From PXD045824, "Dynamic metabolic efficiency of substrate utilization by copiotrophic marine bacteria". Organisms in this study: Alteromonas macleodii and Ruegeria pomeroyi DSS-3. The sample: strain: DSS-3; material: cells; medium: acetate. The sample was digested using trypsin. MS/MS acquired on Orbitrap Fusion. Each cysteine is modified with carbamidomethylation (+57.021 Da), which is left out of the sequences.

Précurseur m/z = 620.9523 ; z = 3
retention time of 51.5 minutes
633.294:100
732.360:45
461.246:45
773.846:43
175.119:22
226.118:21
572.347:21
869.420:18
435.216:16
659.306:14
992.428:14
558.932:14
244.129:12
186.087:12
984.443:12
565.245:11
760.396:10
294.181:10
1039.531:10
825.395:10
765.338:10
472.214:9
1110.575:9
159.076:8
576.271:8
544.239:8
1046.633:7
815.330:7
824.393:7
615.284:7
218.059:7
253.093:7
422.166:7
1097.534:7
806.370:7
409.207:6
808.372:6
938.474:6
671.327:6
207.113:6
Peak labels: y6+ (633.29), y7+ (732.36), y4+ (461.25), y15++ (773.85), y1+ (175.12), y8+ (869.42), y8++ (435.22), y12++ (659.31), b10+ (992.43), y16+++ (558.93), internal DK (244.13), y9+ (984.44), b11++ (565.25), y15-NH3++ (765.34), a2+ (159.08), y5+ (576.27), b6+ (544.24), precursor-NH3+++ (615.28), internal DH (253.09), y10+ (1097.53)
Leading candidate: ADKGGDGYLDHVGDAQSR (0.99)
PTMs: none | Calculated monoisotopic mass: 1859.8398 Da | Explained intensity: 69% | Bond coverage: 11 of 17 | From protein: Glucose-6-phosphate 1-dehydrogenase (zwf-2, Q5LP19) | Position in protein: 287-304 | Precursor neutral mass: 1859.835 Da